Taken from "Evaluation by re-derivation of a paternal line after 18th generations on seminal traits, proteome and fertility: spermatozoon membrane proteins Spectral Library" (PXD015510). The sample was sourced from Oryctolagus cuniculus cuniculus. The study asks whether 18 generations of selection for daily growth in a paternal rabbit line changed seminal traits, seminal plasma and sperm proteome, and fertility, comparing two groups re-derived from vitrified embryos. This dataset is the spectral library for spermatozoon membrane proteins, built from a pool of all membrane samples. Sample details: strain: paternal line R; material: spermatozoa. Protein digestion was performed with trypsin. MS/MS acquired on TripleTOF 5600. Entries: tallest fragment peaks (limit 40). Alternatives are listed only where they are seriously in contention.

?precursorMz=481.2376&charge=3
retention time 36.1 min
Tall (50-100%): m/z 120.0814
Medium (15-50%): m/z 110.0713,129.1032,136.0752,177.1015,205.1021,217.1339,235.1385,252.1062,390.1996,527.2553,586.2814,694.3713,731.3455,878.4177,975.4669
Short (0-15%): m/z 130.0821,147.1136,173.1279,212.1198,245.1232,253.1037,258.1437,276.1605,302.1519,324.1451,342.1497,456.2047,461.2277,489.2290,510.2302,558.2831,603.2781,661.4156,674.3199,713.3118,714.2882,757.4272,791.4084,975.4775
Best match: GFVYPFGFHNEK
P(correct): 99%
Chemical formula: C71H92N16O17 | Calculated monoisotopic mass: 1440.6826 Da | Matched intensity: 62% | From protein: Ammonium transporter Rh type C (RHCG, Q95JD3) | Position in protein: 370-381
Peak identities:
110.0713 → imm. H
120.0814 → imm. F
129.1032 → y1-H2O
136.0752 → imm. Y
147.1136 → y1
177.1015 → a2
258.1437 → y2-H2O
276.1605 → y2
302.1519 → int. PFG
390.1996 → y3
510.2302 → y4-NH3
527.2553 → y4
586.2814 → int. PFGFH
674.3199 → y5
731.3455 → y6
878.4177 → y7
975.4669 → y8